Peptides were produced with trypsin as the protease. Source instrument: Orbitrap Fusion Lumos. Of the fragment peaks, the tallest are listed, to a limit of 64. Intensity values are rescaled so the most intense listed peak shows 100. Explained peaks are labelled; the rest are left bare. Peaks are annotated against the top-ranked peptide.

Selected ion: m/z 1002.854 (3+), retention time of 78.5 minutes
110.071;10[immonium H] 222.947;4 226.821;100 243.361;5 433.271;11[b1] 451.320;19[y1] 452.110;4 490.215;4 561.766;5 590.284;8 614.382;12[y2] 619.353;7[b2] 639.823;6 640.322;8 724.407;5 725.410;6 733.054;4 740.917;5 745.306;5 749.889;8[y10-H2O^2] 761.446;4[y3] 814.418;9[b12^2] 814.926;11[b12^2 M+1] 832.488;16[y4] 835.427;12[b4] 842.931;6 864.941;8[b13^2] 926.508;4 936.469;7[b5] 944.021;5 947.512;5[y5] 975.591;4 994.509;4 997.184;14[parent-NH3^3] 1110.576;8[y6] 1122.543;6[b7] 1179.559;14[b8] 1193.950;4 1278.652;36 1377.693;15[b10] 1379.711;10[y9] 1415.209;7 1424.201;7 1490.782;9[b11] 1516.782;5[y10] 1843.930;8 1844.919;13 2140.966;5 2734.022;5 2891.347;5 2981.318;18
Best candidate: (+304.21)-QWSETGEGVVIHTPAYDAFYK(+304.21) (prob. 99%)
Modified residues: a TMTpro tag on the N-terminus and a TMTpro tag on K21
Elemental formula: C127[13C]14H206N28[15N]4O40
Theoretical neutral mass: 3005.5420 Da
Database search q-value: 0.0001